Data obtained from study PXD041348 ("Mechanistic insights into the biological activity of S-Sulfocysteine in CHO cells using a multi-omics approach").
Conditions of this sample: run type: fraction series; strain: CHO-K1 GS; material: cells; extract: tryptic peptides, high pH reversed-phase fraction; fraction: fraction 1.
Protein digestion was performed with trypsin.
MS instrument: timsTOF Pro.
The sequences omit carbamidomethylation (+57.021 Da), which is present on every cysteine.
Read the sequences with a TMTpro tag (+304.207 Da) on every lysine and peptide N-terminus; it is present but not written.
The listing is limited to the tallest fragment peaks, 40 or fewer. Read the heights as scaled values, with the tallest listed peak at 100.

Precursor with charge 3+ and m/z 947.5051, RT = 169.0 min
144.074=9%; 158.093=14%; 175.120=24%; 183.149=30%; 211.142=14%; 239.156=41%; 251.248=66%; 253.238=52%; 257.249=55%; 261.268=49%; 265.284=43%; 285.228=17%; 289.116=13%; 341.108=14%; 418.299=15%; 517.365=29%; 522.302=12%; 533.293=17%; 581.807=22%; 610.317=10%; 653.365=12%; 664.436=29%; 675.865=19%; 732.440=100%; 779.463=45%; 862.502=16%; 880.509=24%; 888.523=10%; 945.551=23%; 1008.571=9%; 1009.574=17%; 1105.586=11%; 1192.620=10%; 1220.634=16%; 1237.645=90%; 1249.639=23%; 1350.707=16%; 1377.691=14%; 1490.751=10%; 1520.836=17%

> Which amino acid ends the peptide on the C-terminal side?
Residue: arginine (R).

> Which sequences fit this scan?
IVFDTQGDGILGAGSCGGVPILFSR, very strong, 99%

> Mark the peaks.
{"y1+": 175.120, "y4+": 522.302, "y6+": 732.440, "y8+": 888.523, "y9+": 945.551, "y10+": 1105.586, "y11+": 1192.620, "y12+": 1249.639, "y14+": 1377.691, "y15+": 1490.751, "b1+": 418.299, "b2+": 517.365, "b3+": 664.436, "b4+": 779.463, "b5+": 880.509, "b6+": 1008.571, "b9+": 1237.645, "b10+": 1350.707, "b12+": 1520.836, "y1-NH3+": 158.093, "b5-H2O+": 862.502, "b9-NH3+": 1220.634}

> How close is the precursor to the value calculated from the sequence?
Theoretical m/z 947.5027; mass error +2.5 ppm.

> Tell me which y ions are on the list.
y1, y4, y6, y8, y9, y10, y11, y12, y14 and y15.

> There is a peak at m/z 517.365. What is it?
For m/z 517.365, the assignment is b2+: the first 2 residues (IV), charge 1+.

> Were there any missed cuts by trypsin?
No missed cleavages.